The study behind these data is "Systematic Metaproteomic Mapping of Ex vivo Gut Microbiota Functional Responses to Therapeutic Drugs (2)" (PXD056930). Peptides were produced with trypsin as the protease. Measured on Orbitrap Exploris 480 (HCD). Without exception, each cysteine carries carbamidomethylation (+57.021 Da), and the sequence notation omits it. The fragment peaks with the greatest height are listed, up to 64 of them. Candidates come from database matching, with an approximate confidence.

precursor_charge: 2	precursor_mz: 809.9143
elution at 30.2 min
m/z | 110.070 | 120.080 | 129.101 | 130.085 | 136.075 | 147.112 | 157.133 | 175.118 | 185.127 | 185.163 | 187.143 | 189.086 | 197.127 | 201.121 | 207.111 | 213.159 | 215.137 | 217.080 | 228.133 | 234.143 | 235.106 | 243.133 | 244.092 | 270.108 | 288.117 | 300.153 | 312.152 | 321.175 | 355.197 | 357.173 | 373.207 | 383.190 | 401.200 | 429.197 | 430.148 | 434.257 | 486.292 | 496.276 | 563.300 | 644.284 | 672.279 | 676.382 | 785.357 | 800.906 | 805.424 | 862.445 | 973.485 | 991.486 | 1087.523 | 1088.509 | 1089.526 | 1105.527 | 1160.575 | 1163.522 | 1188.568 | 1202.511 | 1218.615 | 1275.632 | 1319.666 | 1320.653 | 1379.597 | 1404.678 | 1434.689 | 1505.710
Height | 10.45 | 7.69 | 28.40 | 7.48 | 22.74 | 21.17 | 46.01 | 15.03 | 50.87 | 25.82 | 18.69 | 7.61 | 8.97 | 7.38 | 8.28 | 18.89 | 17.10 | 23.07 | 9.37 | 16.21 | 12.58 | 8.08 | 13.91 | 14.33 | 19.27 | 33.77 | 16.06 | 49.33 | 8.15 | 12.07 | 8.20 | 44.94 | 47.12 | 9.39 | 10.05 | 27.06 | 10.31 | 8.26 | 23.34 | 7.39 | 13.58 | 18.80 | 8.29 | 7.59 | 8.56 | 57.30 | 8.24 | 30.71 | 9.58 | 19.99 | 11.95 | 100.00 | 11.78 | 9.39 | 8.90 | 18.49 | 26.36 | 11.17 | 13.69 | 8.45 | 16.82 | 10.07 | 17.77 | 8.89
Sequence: IADTINEGEIEISSK (99%)
Modified residues: none | Theoretical neutral mass: 1617.8097 Da | Error: +2.7 ppm | Bonds covered: 14 of 14 | Residues whose order the peaks leave open: none
Annotation:
| m/z | ion |
|---|---|
| 129.101 | y1-H2O |
| 130.085 | y1-NH3 |
| 147.112 | y1 |
| 157.133 | a2 |
| 185.127 | b2 |
| 187.143 | internal TI-CO |
| 189.086 | internal DT-CO |
| 197.127 | internal TI-H2O |
| 201.121 | internal IS |
| 215.137 | internal TI |
| 217.080 | internal DT |
| 228.133 | internal IN |
| 234.143 | y2 |
| 243.133 | internal EI |
| 244.092 | internal NE |
| 270.108 | internal ADT-H2O |
| 288.117 | internal ADT |
| 300.153 | b3 |
| 321.175 | y3 |
| 357.173 | internal INE |
| 373.207 | a4 |
| 383.190 | b4-H2O |
| 401.200 | b4 |
| 429.197 | internal EGEI |
| 434.257 | y4 |
| 496.276 | b5-H2O |
| 563.300 | y5 |
| 676.382 | y6 |
| 800.906 | parent-H2O 2+ |
| 805.424 | y7 |
| 862.445 | y8 |
| 973.485 | y9-H2O |
| 991.486 | y9 |
| 1087.523 | y10-H2O |
| 1088.509 | y10-NH3 |
| 1105.527 | y10 |
| 1218.615 | y11 |
| 1319.666 | y12 |
| 1434.689 | y13 |
| 1505.710 | y14 |